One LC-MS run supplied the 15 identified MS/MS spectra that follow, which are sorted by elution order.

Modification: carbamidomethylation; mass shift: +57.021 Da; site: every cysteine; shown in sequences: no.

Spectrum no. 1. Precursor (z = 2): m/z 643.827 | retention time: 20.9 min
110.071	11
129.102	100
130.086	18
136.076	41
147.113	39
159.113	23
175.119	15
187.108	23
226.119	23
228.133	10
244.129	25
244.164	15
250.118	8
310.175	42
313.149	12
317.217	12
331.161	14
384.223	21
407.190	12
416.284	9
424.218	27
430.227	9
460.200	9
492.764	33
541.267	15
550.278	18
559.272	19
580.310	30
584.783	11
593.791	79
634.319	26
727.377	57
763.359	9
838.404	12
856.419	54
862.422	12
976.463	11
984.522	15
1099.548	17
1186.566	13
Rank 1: VSDKEFGVNYK as its M+1 isotope
Reliability: 99%
Runners-up: none in contention
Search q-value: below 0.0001
From protein: Apolipophorin (PSYICH_LOCUS3168, A0A9P0CET2)
Residues: 1892-1902
Residues the ladder does not order: none
Interpreted peaks: 129.102 y1-H2O | 593.791 y10²⁺ | 727.377 y6 | 856.419 y7 | 310.175 y2 | 136.076 imm. Y | 147.113 y1 | 492.764 y8²⁺ | 580.310 y5 | 424.218 y3 | 634.319 prec-H2O²⁺ | 244.129 internal-DK | 187.108 b2 | 159.113 a2 | 559.272 b5 | 130.086 y1-NH3 | 550.278 y9²⁺ | 1099.548 y9 | 984.522 y8 | 541.267 b5-H2O | 331.161 internal-SDK | 1186.566 y10 | 407.190 y3-NH3 | 862.422 b8 | 838.404 y7-H2O | 313.149 internal-SDK-H2O | 584.783 y10-H2O²⁺ | 976.463 b9 | 460.200 internal-SDKE | 430.227 b4 | 763.359 b7

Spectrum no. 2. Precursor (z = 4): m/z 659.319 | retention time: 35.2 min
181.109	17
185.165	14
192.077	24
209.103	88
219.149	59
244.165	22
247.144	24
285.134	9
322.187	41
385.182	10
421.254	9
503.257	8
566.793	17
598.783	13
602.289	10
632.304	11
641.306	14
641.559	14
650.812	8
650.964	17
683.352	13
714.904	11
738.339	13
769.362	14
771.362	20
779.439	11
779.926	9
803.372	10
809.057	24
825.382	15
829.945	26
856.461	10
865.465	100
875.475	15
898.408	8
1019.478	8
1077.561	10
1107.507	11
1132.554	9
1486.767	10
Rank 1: AHLVFDFHQQVDGLQEHENNQK as its M+1 isotope
Reliability: 90%
Runners-up: none in contention
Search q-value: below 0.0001
From protein: Adenylosuccinate synthetase (PSYICH_LOCUS11060, A0A9P0CX26)
Residues: 126-147
Residues the ladder does not order: F5-D6, F7-D12, G13-Q15, N19-K22
Interpreted peaks: 209.103 b2 | 219.149 internal-VF-CO | 322.187 b3 | 247.144 internal-VF | 809.057 y20³⁺ | 771.362 y19³⁺ | 181.109 a2 | 825.382 y14-NH3²⁺ | 641.559 y21⁴⁺ M+1 | 641.306 y21⁴⁺ | 769.362 y6 | 683.352 b6 | 738.339 y18³⁺ | 598.783 y10²⁺ | 632.304 y5 | 385.182 y6²⁺ | 285.134 internal-FH | 421.254 b4 | 898.408 y7 | 503.257 y4

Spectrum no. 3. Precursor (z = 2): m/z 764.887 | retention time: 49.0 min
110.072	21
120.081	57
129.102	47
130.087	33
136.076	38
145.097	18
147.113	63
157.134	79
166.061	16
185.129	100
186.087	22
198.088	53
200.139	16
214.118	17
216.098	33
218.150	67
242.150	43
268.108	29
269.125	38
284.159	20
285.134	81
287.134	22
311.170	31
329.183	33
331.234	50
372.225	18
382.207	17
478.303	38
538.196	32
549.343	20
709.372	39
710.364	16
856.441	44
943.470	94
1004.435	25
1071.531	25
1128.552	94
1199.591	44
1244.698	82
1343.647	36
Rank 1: LAGSAGQSFCAFLAK as its M+1 isotope
Reliability: 99%
Runners-up: none in contention
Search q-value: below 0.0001
From protein: Glutamate synthase [NADH] (PSYICH_LOCUS5645, A0A9P0GCQ0)
Residues: 1298-1312
Residues the ladder does not order: L1-A2
Interpreted peaks: 185.129 b2 | 943.470 y8 | 1128.552 y10 | 157.134 a2 | 218.150 y2 | 147.113 y1 | 120.081 imm. F | 198.088 internal-QS-H2O | 331.234 y3 | 129.102 y1-H2O | 1199.591 y11 | 856.441 y7 | 242.150 b3 | 709.372 y6 | 478.303 y4 | 1343.647 y13 | 216.098 internal-QS | 329.183 b4 | 130.087 y1-NH3 | 311.170 b4-H2O | 1071.531 y9 | 287.134 internal-AGSA | 186.087 internal-GQ | 549.343 y5 | 382.207 b5-H2O | 200.139 y2-H2O

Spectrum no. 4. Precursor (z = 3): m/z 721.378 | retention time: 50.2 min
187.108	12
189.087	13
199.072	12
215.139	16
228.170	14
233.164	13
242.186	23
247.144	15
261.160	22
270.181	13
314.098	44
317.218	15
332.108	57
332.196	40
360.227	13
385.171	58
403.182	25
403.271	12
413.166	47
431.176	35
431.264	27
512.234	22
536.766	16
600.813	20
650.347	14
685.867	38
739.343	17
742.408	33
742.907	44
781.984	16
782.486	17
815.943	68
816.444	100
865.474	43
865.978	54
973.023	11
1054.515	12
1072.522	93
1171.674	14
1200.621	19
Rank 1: ESDVVFLAVKPHVFCDAVK as its M+2 isotope
Reliability: 99%
Runners-up: none in contention
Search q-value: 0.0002
From protein: Pyrroline-5-carboxylate reductase (PSYICH_LOCUS9884, A0A9P0GHM4)
Residues: 91-109
Residues the ladder does not order: E1-D3, P11-V13, F14-D16, A17-K19
Interpreted peaks: 816.444 y14²⁺ M+1 | 1072.522 y9 | 815.943 y14²⁺ | 332.108 b3 | 865.978 y15²⁺ M+1 | 413.166 b4-H2O | 742.907 y13²⁺ M+1 | 314.098 b3-H2O | 865.474 y15²⁺ | 332.196 internal-FLA | 685.867 y12²⁺ | 431.176 b4 | 742.408 y13²⁺ | 431.264 internal-VFLA | 403.182 a4 | 261.160 internal-FL | 512.234 b5-H2O | 600.813 y10²⁺ | 1200.621 y10 | 739.343 y6 | 536.766 y9²⁺ | 247.144 internal-VF | 317.218 y3 | 650.347 y11²⁺ | 228.170 y2-H2O | 233.164 internal-FL-CO | 189.087 a2 | 360.227 internal-VFL | 1054.515 y9-H2O | 199.072 b2-H2O

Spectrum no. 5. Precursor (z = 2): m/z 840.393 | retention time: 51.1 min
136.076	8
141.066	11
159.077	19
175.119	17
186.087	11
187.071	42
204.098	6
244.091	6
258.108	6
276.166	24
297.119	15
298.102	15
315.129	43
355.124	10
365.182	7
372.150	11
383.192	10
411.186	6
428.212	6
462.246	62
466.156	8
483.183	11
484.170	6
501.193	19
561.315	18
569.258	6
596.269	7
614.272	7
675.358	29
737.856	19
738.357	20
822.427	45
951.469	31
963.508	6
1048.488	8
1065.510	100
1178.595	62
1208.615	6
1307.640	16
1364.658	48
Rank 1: GEQGEINEFNVWTR as its M+1 isotope
Reliability: 99%
Runners-up: none in contention
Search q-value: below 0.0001
From protein: Filamin (PSYICH_LOCUS4462, A0A9P0GBA2)
Residues: 525-538
Residues the ladder does not order: G1-E2
Interpreted peaks: 1065.510 y8 | 1178.595 y9 | 462.246 y3 | 1364.658 y11 | 822.427 y6 | 315.129 b3 | 187.071 b2 | 951.469 y7 | 675.358 y5 | 276.166 y2 | 738.357 y12-H2O²⁺ M+1 | 501.193 b5 | 159.077 a2 | 737.856 y12-H2O²⁺ | 561.315 y4 | 175.119 y1 | 1307.640 y10 | 297.119 b3-H2O | 298.102 b3-NH3 | 186.087 internal-QG | 483.183 b5-H2O | 372.150 b4 | 355.124 b4-NH3 | 1048.488 y8-NH3 | 614.272 b6 | 596.269 b6-H2O | 484.170 b5-NH3 | 244.091 internal-NE | 428.212 internal-QGEI | 258.108 internal-EQ

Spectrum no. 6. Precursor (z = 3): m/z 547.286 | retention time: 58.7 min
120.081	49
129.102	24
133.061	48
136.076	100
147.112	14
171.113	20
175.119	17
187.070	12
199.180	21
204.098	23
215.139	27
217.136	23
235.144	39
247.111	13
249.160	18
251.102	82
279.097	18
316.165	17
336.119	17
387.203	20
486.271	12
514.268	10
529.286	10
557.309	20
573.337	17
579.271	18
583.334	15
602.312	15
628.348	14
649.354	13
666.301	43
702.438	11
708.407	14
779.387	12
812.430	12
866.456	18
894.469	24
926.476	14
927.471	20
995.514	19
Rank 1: EIFAAVSAALSSSSNGK as its M+1 isotope
Reliability: 90%
Runners-up: none in contention
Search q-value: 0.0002
From protein: Uncharacterized protein (PSYICH_LOCUS15704, A0A9P0DBL2)
Residues: 512-528
Residues the ladder does not order: E1-A9, S12-G16
Interpreted peaks: 120.081 imm. F | 666.301 y7 | 215.139 a2 | 129.102 y1-H2O | 387.203 y4-H2O | 579.271 y6 | 147.112 y1 | 779.387 y8 | 514.268 b5-H2O

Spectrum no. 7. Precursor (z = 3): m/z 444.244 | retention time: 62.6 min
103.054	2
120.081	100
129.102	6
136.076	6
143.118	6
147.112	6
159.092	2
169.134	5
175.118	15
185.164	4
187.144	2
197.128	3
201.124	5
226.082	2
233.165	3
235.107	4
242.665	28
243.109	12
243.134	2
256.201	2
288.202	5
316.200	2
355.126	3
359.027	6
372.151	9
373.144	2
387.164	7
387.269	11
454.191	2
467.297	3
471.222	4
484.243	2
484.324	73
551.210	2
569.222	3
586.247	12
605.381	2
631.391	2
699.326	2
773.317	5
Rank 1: NQEVDLFPVLR as its M+1 isotope
Reliability: 99%
Runners-up: none in contention
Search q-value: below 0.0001
From protein: D-beta-hydroxybutyrate dehydrogenase, mitochondrial (PSYICH_LOCUS14225, A0A9P0GFN1)
Residues: 347-357
Residues the ladder does not order: N1-Q2
Interpreted peaks: 120.081 imm. F | 484.324 y4 | 242.665 y4²⁺ | 175.118 y1 | 243.109 b2 | 586.247 b5 | 387.269 y3 | 372.151 b3 | 288.202 y2 | 169.134 internal-PV-CO | 471.222 b4 | 197.128 internal-PV | 569.222 b5-NH3 | 467.297 y4-NH3 | 355.126 b3-NH3 | 631.391 y5 | 226.082 b2-NH3 | 699.326 b6 | 454.191 b4-NH3 | 316.200 y5²⁺

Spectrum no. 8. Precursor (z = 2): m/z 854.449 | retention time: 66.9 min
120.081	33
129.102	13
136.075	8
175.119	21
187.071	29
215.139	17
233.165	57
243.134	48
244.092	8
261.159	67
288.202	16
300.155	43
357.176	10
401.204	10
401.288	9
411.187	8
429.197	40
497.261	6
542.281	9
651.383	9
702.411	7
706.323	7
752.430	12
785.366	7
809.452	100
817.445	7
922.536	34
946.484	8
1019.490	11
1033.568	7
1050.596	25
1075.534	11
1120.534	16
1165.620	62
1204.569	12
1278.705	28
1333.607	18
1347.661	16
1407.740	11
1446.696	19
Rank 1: GELEIDQIGTSYILR as its M+1 isotope
Reliability: 99%
Runners-up: none in contention
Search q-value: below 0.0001
From protein: Vitellogenin domain-containing protein (PSYICH_LOCUS4632, A0A9P0G871)
Residues: 1958-1972
Residues the ladder does not order: G1-E2, S11-Y12
Interpreted peaks: 809.452 y7 | 1165.620 y10 | 243.134 internal-EL | 300.155 b3 | 429.197 b4 | 922.536 y8 | 187.071 b2 | 1278.705 y11 | 1050.596 y9 | 175.119 y1 | 215.139 internal-EL-CO | 288.202 y2 | 752.430 y6 | 1407.740 y12 | 401.204 a4 | 357.176 internal-IDQ | 651.383 y5 | 542.281 b5 | 401.288 y3 | 136.075 imm. Y | 244.092 internal-DQ | 411.187 b4-H2O | 1033.568 y9-NH3 | 785.366 b7

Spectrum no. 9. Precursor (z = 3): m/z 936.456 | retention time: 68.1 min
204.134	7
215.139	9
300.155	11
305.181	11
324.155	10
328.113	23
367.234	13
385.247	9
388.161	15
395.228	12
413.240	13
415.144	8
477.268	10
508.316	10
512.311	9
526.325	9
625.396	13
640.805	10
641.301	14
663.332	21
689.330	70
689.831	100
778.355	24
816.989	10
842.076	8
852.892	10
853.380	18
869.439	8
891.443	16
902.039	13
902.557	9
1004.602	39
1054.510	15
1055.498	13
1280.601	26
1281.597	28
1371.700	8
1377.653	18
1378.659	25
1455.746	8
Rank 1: ELGILVSTEASPDDPPEYIDGEATTGK as its M+3 isotope
Reliability: 99%
Runners-up: none in contention
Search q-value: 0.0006
From protein: Amino acid transporter (PSYICH_LOCUS15318, A0A9P0DFJ9)
Residues: 463-489
Residues the ladder does not order: E1-L2, S7-S11, P12-D14, P16-E17, G21-E22, A23-T24, G26-K27
Interpreted peaks: 689.831 y13²⁺ M+1 | 689.330 y13²⁺ | 1281.597 y25²⁺ | 1280.601 y12 | 1378.659 y13 M+1 | 778.355 y8 | 328.113 internal-PDD | 663.332 y7 | 1377.653 y13 | 891.443 y9 | 1054.510 y10 | 641.301 y12²⁺ M+1 | 413.240 b4 | 625.396 b6 | 395.228 b4-H2O | 300.155 b3 | 305.181 y3 | 477.268 y5 | 508.316 b5-H2O | 852.892 y16²⁺ | 640.805 y12²⁺ | 324.155 internal-PPE | 385.247 a4 | 526.325 b5 | 215.139 a2 | 415.144 internal-SPDD | 204.134 y2

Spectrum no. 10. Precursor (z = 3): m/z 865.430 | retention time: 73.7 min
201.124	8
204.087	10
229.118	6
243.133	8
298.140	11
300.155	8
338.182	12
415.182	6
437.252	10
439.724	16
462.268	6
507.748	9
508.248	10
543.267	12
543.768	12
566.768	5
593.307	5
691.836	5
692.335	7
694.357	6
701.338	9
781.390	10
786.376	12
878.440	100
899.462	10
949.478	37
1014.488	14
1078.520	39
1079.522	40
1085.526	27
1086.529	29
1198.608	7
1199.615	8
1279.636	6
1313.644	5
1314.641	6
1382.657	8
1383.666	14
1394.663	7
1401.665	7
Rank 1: SIHVSFDIDALDSLEAPSTMTSVR as its M+3 isotope
Reliability: 99%
Runners-up: none in contention
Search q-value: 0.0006
From protein: Arginase (PSYICH_LOCUS5618, A0A9P0G702)
Residues: 758-781
Residues the ladder does not order: S1-I2, S5-D7, S13-L14, T21-R24
Interpreted peaks: 878.440 y8 | 1079.522 y10 M+1 | 1078.520 y10 | 949.478 y9 | 1086.529 b10 M+1 | 1085.526 b10 | 439.724 y8²⁺ | 1014.488 b9 | 1383.666 b13-H2O M+1 | 543.768 b10²⁺ M+1 | 786.376 b7 | 338.182 b3 | 543.267 b10²⁺ | 298.140 internal-EAP | 899.462 b8 | 437.252 b4 | 508.248 b9²⁺ M+1 | 781.390 y7 | 507.748 b9²⁺ | 201.124 b2 | 300.155 internal-IDA | 1199.615 b11 M+1 | 243.133 internal-LE | 1382.657 b13-H2O | 692.335 b13-H2O²⁺ M+1 | 1198.608 b11 | 229.118 internal-DI | 1314.641 b12 M+1 | 415.182 internal-DIDA | 694.357 y6 | 462.268 y4 | 593.307 y5 | 1313.644 b12 | 691.836 b13-H2O²⁺

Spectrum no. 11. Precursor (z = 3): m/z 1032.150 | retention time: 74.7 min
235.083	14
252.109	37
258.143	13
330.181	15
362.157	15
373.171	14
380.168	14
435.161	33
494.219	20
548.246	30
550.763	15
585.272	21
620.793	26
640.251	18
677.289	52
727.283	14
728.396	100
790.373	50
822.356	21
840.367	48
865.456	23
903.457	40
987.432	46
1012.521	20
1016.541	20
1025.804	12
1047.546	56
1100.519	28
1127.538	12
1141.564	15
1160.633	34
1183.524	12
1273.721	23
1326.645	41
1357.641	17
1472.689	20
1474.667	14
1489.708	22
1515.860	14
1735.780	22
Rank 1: HNQMESIFLSAVDMYGQEFHPENLQK as its M+2 isotope
Reliability: 99%
Runners-up: none in contention
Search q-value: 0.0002
From protein: Acetyl-CoA carboxylase (PSYICH_LOCUS350, A0A9P0CJ11)
Residues: 1170-1195
Residues the ladder does not order: H1-N2, M4-E5, S10-V12, G16-Q17, P21-K26
Interpreted peaks: 728.396 y6 | 840.367 b7 | 987.432 b8 | 1326.645 y11 | 252.109 b2 | 1100.519 b9 | 620.793 b11-H2O²⁺ | 865.456 y7 | 1735.780 y14 | 1489.708 y12 | 822.356 b7-H2O | 585.272 b10-H2O²⁺ | 1012.521 y8 | 1472.689 b13 | 494.219 b8²⁺ | 640.251 b5 | 550.763 b9²⁺ | 362.157 b3-H2O | 1141.564 y9 | 727.283 b6 | 373.171 internal-SAVD | 380.168 b3 | 235.083 b2-NH3 | 258.143 y2-NH3 | 1025.804 prec-NH3³⁺

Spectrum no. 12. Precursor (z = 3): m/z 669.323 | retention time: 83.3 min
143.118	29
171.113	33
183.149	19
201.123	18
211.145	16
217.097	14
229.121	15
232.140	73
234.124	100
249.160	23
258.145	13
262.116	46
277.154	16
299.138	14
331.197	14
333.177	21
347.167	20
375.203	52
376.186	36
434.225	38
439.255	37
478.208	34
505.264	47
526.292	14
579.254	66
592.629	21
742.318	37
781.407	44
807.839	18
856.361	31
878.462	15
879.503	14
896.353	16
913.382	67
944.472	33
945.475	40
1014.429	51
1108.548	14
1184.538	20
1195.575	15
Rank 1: NFLFDIAGLTGNYTMDGR as its M+1 isotope
Reliability: 99%
Runners-up: none in contention
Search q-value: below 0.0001
From protein: GMP synthase (glutamine-hydrolyzing) (PSYICH_LOCUS12116, A0A9P0D1R1)
Residues: 199-216
Residues the ladder does not order: N1-F2, F4-A7, G8-L9, G17-R18
Interpreted peaks: 234.124 a2 | 232.140 y2 | 913.382 y8 | 579.254 y5 | 375.203 b3 | 1014.429 y9 | 262.116 b2 | 742.318 y6 | 376.186 internal-LFD | 478.208 y4 | 171.113 internal-GL | 856.361 y7 | 143.118 internal-GL-CO | 1184.538 y11 | 347.167 y3 | 896.353 y8-NH3

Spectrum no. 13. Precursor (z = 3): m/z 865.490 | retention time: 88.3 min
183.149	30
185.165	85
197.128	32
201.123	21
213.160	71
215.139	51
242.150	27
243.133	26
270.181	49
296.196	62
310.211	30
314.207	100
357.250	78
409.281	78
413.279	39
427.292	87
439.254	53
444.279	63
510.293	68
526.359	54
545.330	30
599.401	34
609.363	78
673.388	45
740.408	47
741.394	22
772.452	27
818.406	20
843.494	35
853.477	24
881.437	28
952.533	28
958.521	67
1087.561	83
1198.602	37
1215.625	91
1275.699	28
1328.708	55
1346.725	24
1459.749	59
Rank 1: IVTLVPVLEAVMIQEDAVQTSPIK as its M+1 isotope
Reliability: 99%
Runners-up: none in contention
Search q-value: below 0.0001
From protein: KASH domain-containing protein (PSYICH_LOCUS12718, A0A9P0D983)
Residues: 14259-14282
Residues the ladder does not order: I1-V2, P6-V11, P22-K24
Interpreted peaks: 314.207 b3 | 1215.625 y11 | 427.292 b4 | 185.165 a2 | 1087.561 y10 | 357.250 y3 | 609.363 internal-PVLEAV | 409.281 b4-H2O | 213.160 b2 | 510.293 internal-PVLEA | 958.521 y9 | 444.279 y4 | 296.196 b3-H2O | 1459.749 y13 | 1328.708 y12 | 526.359 b5 | 439.254 internal-PVLE | 215.139 internal-TL | 673.388 y6 | 413.279 internal-VTLV | 1198.602 y11-NH3 | 843.494 y8 | 197.128 internal-VP | 545.330 y5 | 310.211 internal-LVP | 772.452 y7 | 242.150 internal-IQ | 243.133 internal-LE | 201.123 internal-VT

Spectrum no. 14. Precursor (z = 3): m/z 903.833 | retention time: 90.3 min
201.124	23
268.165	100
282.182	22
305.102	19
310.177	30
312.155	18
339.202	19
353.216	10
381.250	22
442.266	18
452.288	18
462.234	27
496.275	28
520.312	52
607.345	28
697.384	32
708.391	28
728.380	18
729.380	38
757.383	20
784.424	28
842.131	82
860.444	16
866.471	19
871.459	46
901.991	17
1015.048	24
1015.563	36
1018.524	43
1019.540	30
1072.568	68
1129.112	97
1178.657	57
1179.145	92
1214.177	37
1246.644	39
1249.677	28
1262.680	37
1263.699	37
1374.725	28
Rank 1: IAPAVLDNINSLIKDLFYTSPIYK as its M+1 isotope
Reliability: 99%
Runners-up: none in contention
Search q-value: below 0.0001
From protein: Apoptosis inhibitor 5 (PSYICH_LOCUS1230, A0A9P0CBN5)
Residues: 406-429
Residues the ladder does not order: I1-A2, N8-I13, D15-L16, P21-I22, Y23-K24
Interpreted peaks: 268.165 internal-PAV | 1129.112 y19²⁺ | 842.131 y22³⁺ | 1072.568 y18²⁺ | 1178.657 y20²⁺ | 520.312 y4 | 871.459 y7 | 1018.524 y8 | 1246.644 y10 | 1214.177 y21²⁺ | 1262.680 y22²⁺ | 310.177 y2 | 496.275 internal-PAVLD | 1374.725 y11 | 708.391 y6 | 607.345 y5 | 1015.048 y17²⁺ | 201.124 internal-SL | 282.182 b3 | 381.250 internal-PAVL | 339.202 internal-APAV | 452.288 b5 | 353.216 b4

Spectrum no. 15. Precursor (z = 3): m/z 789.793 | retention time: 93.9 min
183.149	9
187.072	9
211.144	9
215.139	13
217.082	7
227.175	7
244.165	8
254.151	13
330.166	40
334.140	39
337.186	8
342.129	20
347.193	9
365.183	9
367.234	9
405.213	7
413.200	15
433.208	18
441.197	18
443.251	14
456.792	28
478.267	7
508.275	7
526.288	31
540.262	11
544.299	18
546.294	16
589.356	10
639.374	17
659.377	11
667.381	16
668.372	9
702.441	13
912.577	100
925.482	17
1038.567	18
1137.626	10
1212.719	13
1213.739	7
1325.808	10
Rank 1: GEFVLLEPGVLSNVPLLSLLEK as its M+1 isotope
Reliability: 90%
Runners-up: none in contention
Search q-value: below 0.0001
From protein: Translation initiation factor eIF2B subunit epsilon (PSYICH_LOCUS1660, A0A9P0CI50)
Residues: 119-140
Residues the ladder does not order: G1-E2, E7-V10, S12-V14, P15-L16, S18-K22
Interpreted peaks: 912.577 y8 | 334.140 b3 | 456.792 y8²⁺ | 433.208 b4 | 546.294 b5 | 443.251 internal-SLLE | 1212.719 y11 | 254.151 internal-PGV | 702.441 y6 | 659.377 b6 | 589.356 y5 | 1325.808 y12 | 187.072 b2 | 211.144 internal-PL | 183.149 internal-PL-CO | 367.234 internal-PGVL | 405.213 a4 | 227.175 internal-LL

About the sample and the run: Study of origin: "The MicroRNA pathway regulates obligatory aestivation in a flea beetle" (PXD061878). Species of origin: Psylliodes chrysocephalus. Sample details: material: whole body, adult females (pool of 4). The enzyme used for digestion was trypsin. Note that the data were acquired on Q Exactive with HCD fragmentation.